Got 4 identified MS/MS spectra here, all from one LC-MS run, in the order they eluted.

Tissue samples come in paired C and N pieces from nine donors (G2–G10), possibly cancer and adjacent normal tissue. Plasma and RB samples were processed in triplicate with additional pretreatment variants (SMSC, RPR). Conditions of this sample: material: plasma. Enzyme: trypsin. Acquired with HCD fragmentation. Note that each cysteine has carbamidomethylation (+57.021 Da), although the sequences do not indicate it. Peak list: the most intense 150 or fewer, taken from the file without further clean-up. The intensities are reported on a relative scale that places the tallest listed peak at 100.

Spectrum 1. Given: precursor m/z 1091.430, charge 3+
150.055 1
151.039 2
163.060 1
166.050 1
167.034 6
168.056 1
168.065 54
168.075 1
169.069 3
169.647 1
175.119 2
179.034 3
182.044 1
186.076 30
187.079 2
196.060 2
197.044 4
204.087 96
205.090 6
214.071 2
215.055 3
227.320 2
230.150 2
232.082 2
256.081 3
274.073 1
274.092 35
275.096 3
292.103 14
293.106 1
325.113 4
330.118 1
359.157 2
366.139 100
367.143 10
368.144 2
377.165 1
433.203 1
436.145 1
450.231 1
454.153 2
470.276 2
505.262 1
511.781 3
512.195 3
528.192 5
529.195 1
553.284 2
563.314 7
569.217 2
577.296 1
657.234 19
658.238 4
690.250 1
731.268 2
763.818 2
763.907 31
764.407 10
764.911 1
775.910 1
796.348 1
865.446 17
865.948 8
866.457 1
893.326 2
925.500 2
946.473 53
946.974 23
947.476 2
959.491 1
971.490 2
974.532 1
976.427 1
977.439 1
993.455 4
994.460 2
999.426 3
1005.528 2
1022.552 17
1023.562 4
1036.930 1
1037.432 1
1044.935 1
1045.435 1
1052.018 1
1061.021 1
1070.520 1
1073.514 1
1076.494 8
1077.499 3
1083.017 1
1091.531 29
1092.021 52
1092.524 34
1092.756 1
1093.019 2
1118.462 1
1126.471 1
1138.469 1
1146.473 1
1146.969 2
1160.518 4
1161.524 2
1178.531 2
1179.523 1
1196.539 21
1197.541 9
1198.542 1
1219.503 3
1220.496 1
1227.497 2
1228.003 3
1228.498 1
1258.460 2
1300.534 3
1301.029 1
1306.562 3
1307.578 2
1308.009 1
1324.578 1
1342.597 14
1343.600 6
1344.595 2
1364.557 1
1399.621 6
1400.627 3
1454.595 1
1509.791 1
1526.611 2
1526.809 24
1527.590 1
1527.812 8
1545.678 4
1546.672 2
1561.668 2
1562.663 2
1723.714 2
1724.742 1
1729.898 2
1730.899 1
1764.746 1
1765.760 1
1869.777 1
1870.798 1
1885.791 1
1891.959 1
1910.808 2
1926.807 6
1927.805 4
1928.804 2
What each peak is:
  168.065 HexNAc-2H2O oxonium
  169.069 HexNAc-2H2O oxonium 13C
  175.119 y1
  186.076 HexNAc-H2O oxonium
  187.079 HexNAc-H2O oxonium 13C
  204.087 HexNAc oxonium
  205.090 HexNAc oxonium 13C
  274.092 NeuAc-H2O oxonium
  275.096 NeuAc-H2O oxonium 13C
  292.103 NeuAc oxonium
  293.106 NeuAc oxonium 13C
  366.139 HexHexNAc oxonium
  367.143 HexHexNAc oxonium 13C
  368.144 HexHexNAc oxonium 13C2
  450.231 y4
  528.192 Hex2HexNAc oxonium
  529.195 Hex2HexNAc oxonium 13C
  563.314 y5
  657.234 HexHexNAcNeuAc oxonium
  658.238 HexHexNAcNeuAc oxonium 13C
  993.455 Y0
  994.460 Y0 13C
  1196.539 Y1
  1197.541 Y1 13C
  1198.542 Y1 13C2
  1399.621 Y2
  1400.627 Y2 13C
  1561.668 Y3
  1562.663 Y3 13C
  1723.714 Y4
  1885.791 Y5
Likeliest peptide: NNSDISSTR, glycosylated (about 2279 Da of glycan, composition uncertain) (highly likely, 90%)

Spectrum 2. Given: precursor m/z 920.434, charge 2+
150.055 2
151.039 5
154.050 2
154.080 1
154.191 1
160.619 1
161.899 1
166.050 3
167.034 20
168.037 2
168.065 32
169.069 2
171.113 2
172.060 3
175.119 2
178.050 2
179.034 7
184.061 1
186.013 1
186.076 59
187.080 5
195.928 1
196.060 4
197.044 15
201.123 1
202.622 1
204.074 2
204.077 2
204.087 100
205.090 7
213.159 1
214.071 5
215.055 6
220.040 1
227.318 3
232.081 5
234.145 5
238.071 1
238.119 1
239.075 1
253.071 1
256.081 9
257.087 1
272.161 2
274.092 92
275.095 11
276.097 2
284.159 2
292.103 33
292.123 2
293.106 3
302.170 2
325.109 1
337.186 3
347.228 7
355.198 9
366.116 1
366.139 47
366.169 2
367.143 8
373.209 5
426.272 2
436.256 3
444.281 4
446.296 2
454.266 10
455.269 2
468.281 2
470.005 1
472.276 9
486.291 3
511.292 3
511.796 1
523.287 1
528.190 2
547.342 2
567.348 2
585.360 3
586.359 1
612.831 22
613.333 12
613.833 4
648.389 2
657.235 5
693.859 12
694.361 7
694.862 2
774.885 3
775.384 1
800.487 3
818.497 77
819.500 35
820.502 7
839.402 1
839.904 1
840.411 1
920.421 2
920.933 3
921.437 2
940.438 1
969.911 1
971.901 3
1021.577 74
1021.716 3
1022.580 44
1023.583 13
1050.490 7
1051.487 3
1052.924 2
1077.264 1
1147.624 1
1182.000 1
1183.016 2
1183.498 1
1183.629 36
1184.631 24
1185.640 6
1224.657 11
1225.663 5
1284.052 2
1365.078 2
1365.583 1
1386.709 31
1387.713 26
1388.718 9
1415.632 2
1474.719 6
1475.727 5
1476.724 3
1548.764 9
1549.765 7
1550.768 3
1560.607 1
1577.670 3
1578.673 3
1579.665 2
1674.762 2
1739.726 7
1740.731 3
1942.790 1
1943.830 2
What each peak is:
  168.065 HexNAc-2H2O oxonium
  169.069 HexNAc-2H2O oxonium 13C
  171.113 b2
  186.076 HexNAc-H2O oxonium
  187.080 HexNAc-H2O oxonium 13C
  201.123 internal TV
  204.087 HexNAc oxonium
  205.090 HexNAc oxonium 13C
  213.159 internal VI
  234.145 y2
  272.161 b3
  274.092 NeuAc-H2O oxonium
  275.095 NeuAc-H2O oxonium 13C
  276.097 NeuAc-H2O oxonium 13C2
  284.159 internal TTV-H2O
  292.103 NeuAc oxonium
  293.106 NeuAc oxonium 13C
  302.170 internal TTV
  347.228 y3
  355.198 b4-H2O
  366.139 HexHexNAc oxonium
  367.143 HexHexNAc oxonium 13C
  373.209 b4
  444.281 a5
  446.296 y4
  454.266 b5-H2O
  455.269 b5-H2O 13C
  472.276 b5
  511.292 Y1^2
  511.796 Y1^2 13C
  528.190 Hex2HexNAc oxonium
  547.342 y5
  567.348 b6-H2O
  585.360 b6
  586.359 b6 13C
  648.389 y6
  657.235 HexHexNAcNeuAc oxonium
  818.497 Y0
  819.500 Y0 13C
  820.502 Y0 13C2
  1021.577 Y1
  1022.580 Y1 13C
  1023.583 Y1 13C2
Likeliest peptide: VATTVISK + O-linked sugar of composition HexNAc2Hex2NeuAc1 (+1021.360 Da) (site open) (highly likely, 90%)

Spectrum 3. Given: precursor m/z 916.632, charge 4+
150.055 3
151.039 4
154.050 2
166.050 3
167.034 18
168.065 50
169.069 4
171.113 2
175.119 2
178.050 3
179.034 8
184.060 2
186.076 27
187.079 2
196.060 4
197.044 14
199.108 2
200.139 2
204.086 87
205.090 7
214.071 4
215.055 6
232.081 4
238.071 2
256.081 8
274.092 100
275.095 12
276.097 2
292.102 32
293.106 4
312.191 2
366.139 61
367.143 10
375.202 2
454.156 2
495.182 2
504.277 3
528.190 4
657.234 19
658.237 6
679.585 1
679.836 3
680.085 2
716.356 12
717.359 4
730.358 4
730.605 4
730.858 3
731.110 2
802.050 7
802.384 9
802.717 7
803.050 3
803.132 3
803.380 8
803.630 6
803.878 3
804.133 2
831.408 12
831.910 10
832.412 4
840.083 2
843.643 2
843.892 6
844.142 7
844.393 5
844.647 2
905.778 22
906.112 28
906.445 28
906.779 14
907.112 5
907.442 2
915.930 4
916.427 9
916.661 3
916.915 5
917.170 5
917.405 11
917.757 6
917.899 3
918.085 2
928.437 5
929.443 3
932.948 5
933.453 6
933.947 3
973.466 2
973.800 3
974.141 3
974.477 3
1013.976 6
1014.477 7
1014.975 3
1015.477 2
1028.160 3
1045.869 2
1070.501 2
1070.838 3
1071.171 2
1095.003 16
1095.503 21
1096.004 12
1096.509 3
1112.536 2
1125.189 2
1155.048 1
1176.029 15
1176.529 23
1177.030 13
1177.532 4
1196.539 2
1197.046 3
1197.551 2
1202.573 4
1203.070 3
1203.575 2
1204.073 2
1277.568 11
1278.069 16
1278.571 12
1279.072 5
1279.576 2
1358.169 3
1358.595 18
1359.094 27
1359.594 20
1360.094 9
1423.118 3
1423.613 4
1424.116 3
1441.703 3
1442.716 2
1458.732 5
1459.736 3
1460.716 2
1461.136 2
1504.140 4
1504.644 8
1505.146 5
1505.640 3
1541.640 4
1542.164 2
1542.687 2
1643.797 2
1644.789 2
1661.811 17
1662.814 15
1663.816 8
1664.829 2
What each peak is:
  168.065 HexNAc-2H2O oxonium
  169.069 HexNAc-2H2O oxonium 13C
  186.076 HexNAc-H2O oxonium
  187.079 HexNAc-H2O oxonium 13C
  200.139 a2
  204.086 HexNAc oxonium
  205.090 HexNAc oxonium 13C
  274.092 NeuAc-H2O oxonium
  275.095 NeuAc-H2O oxonium 13C
  276.097 NeuAc-H2O oxonium 13C2
  292.102 NeuAc oxonium
  293.106 NeuAc oxonium 13C
  366.139 HexHexNAc oxonium
  367.143 HexHexNAc oxonium 13C
  375.202 b3
  504.277 y5
  528.190 Hex2HexNAc oxonium
  657.234 HexHexNAcNeuAc oxonium
  658.237 HexHexNAcNeuAc oxonium 13C
  831.408 Y1^2
  831.910 Y1^2 13C
  832.412 Y1^2 13C2
  932.948 Y2^2
  933.453 Y2^2 13C
  933.947 Y2^2 13C2
  1013.976 Y3^2
  1014.477 Y3^2 13C
  1014.975 Y3^2 13C2
  1015.477 Y3^2 13C3
  1095.003 Y4^2
  1095.503 Y4^2 13C
  1096.004 Y4^2 13C2
  1096.509 Y4^2 13C3
  1176.029 Y5^2
  1176.529 Y5^2 13C
  1177.030 Y5^2 13C2
  1177.532 Y5^2 13C3
  1458.732 Y0
  1459.736 Y0 13C
  1661.811 Y1
  1662.814 Y1 13C
  1663.816 Y1 13C2
  1664.829 Y1 13C3
Likeliest peptide: NLFLNHSENATAK and an N-glycan of composition HexNAc4Hex5NeuAc2 (+2204.772 Da), position not fixed by the fragments (highly likely, 90%)

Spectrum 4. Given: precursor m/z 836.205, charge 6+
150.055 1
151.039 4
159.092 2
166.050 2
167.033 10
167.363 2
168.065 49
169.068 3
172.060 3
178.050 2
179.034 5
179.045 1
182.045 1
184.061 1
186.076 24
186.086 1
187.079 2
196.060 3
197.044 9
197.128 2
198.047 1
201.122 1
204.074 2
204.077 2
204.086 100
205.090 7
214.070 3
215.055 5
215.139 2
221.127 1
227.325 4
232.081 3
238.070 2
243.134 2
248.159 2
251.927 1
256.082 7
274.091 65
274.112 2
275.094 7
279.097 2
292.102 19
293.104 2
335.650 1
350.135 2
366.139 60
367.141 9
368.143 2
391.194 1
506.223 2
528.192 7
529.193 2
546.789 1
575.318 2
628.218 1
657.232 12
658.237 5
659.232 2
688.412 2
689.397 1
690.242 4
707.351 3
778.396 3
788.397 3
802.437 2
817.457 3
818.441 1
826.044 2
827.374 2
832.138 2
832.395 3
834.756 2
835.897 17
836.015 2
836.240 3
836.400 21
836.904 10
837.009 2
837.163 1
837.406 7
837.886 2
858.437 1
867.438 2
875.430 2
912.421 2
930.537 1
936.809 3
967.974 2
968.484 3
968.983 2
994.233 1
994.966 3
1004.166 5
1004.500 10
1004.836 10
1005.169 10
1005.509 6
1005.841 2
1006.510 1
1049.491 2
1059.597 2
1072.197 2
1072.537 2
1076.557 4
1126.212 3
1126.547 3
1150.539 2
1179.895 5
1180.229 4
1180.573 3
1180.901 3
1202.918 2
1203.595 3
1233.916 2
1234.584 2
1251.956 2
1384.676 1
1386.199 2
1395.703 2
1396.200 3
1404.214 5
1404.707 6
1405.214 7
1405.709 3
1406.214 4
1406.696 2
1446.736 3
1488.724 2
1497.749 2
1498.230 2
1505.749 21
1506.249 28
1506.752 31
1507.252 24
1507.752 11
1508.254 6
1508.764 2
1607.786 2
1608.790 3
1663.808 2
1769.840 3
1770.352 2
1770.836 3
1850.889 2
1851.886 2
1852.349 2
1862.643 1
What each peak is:
  168.065 HexNAc-2H2O oxonium
  169.068 HexNAc-2H2O oxonium 13C
  186.076 HexNAc-H2O oxonium
  186.086 internal AN
  187.079 HexNAc-H2O oxonium 13C
  197.128 internal PV
  204.086 HexNAc oxonium
  205.090 HexNAc oxonium 13C
  215.139 a2
  243.134 b2
  248.159 y2
  274.091 NeuAc-H2O oxonium
  275.094 NeuAc-H2O oxonium 13C
  292.102 NeuAc oxonium
  293.104 NeuAc oxonium 13C
  366.139 HexHexNAc oxonium
  367.141 HexHexNAc oxonium 13C
  368.143 HexHexNAc oxonium 13C2
  528.192 Hex2HexNAc oxonium
  529.193 Hex2HexNAc oxonium 13C
  575.318 y6
  657.232 HexHexNAcNeuAc oxonium
  658.237 HexHexNAcNeuAc oxonium 13C
  688.412 internal PVHLQL
  689.397 b6
  802.437 y8
  817.457 b7
  930.537 b8
  967.974 b16^2
  968.484 b16^2 13C
  968.983 b16^2 13C2
  994.966 b17-NH3^2
  1004.166 Y1^3
  1004.500 Y1^3 13C
  1004.836 Y1^3 13C2
  1005.169 Y1^3 13C3
  1179.895 Y4^3
  1180.229 Y4^3 13C
  1180.573 Y4^3 13C2
  1180.901 Y4^3 13C3
  1233.916 Y5^3
  1404.214 Y0^2
  1404.707 Y0^2 13C
  1405.214 Y0^2 13C2
  1405.709 Y0^2 13C3
  1505.749 Y1^2
  1506.249 Y1^2 13C
  1506.752 Y1^2 13C2
  1507.252 Y1^2 13C3
Likeliest peptide: LEPVHLQLQCMSQEQLAQVAAN(+2204.77)ATK (highly likely, 90%)
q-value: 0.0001